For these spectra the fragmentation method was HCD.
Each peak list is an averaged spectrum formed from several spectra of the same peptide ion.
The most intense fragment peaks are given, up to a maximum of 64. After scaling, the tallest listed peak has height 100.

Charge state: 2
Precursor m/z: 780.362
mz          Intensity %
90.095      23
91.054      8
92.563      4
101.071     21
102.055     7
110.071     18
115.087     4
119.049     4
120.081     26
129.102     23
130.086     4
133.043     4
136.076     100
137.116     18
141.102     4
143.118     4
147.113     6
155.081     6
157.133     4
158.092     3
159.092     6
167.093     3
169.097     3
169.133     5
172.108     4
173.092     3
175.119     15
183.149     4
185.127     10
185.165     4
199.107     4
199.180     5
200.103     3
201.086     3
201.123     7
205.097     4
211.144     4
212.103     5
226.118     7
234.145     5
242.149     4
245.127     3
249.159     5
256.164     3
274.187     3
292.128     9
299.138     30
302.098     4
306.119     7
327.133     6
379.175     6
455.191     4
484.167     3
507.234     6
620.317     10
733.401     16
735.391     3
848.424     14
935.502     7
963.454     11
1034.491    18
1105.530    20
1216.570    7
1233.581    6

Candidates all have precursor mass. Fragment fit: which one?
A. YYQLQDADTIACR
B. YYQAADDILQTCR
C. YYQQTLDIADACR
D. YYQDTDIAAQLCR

Result: B, YYQAADDILQTCR. Totals of matched b and y ions: 5 for A, 12 for B, 5 for C and 5 for D.

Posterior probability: 0.99
Labelled peaks:
ion	m/z
y1	175.119
y3	379.175
y4	507.234
y5	620.317
y6	733.401
y7	848.424
y8	963.454
y9	1034.491
y10	1105.530
y11	1233.581
b2	327.133
b3	455.191
y1-NH3	158.092
y11-NH3	1216.570
a2	299.138
internal QA-CO	172.108
internal QA	200.103
internal LQ	242.149
internal YQ	292.128
internal ADD	302.098
immonium Q	101.071
immonium Y	136.076